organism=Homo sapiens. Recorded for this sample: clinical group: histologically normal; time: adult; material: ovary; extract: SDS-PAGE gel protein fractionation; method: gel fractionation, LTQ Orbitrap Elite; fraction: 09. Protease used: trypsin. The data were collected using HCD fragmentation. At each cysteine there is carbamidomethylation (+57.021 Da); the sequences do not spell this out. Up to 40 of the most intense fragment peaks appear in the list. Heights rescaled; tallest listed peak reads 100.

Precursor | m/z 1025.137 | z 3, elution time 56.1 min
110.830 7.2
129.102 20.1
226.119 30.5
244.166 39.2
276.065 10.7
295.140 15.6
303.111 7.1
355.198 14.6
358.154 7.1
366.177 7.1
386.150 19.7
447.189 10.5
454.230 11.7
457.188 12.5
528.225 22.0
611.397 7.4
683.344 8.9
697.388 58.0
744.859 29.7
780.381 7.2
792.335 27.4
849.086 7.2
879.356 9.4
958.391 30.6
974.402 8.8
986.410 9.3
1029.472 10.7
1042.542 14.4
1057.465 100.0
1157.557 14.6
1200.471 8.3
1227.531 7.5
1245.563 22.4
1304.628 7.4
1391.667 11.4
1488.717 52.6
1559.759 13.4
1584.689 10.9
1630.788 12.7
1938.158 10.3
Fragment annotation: b8 at 1057.465, y6 at 697.388, y13 at 1488.717, y2 at 244.166, b7 at 958.391, internal PQ at 226.119, y13++ at 744.859, internal PQCAA at 528.225, y1-H2O at 129.102, internal PQC at 386.150, y3-H2O at 355.198, y10 at 1157.557, y9 at 1042.542, y14 at 1559.759, y15 at 1630.788, internal PQCA at 457.188, internal PQVE at 454.230, y12 at 1391.667, b13 at 1584.689, internal CD at 276.065, a8 at 1029.472, internal PSFD at 447.189, b5 at 683.344, y11 at 1304.628, y14++ at 780.381, internal CAA at 303.111
Top hit: KLYDYCDVPQCAAPSFDCGKPQVEPK isolated at M+1
ID confidence: fairly high
Modified residues: only the fixed ones
Molecular formula: C134H202N34O43S3
Calculated monoisotopic mass: 3071.3827 Da
Bonds covered: 12 of 25
Observed mass: 3072.389 Da (M+1 peak)